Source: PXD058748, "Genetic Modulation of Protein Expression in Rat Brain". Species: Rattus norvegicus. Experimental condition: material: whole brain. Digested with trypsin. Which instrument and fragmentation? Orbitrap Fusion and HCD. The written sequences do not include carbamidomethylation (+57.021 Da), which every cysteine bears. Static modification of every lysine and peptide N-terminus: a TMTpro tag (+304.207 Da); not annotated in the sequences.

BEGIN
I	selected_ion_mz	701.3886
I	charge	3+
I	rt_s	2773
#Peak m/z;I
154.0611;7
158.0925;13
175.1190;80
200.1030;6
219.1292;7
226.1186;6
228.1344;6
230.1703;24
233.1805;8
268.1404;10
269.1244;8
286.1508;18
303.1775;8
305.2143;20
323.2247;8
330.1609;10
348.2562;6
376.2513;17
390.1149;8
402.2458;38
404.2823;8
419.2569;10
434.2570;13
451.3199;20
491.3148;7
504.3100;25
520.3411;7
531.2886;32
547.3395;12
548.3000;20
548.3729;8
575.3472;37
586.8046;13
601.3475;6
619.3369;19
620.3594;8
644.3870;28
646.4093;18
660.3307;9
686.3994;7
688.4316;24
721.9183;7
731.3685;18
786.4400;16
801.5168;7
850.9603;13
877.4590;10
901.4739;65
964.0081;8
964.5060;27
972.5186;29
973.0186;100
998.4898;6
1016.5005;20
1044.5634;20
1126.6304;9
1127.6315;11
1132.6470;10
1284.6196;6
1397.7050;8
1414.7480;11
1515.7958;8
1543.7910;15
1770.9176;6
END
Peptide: AQALLERDGLAEEVQR
How sure: 99%
Next best: n/a
PTMs: only the fixed ones
Formula: C83[13C]7H153N25[15N]2O30
Mass error: -0.6 ppm
Explained intensity: 50%
Bonds covered: 14 of 15
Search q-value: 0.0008
Protein: Alpha-internexin (Ina, P23565)
Residues: 162-177
Observed mass: 2101.144 Da
Annotation: 158.0925 (y1-NH3), 175.1190 (y1), 200.1030 (int(QA)), 228.1344 (int(VQ)), 286.1508 (y2-NH3), 303.1775 (y2), 305.2143 (intact tag), 348.2562 (a1), 376.2513 (b1), 402.2458 (y3), 504.3100 (b2), 531.2886 (y4), 575.3472 (b3), 586.8046 (y10^2), 601.3475 (b8^2), 660.3307 (y5), 686.3994 (b10^2), 688.4316 (b4), 721.9183 (b11^2), 731.3685 (y6), 786.4400 (b12^2), 801.5168 (b5), 850.9603 (b13^2), 901.4739 (y8), 998.4898 (y9-H2O), 1016.5005 (y9), 1284.6196 (y11-NH3), 1397.7050 (y12-NH3)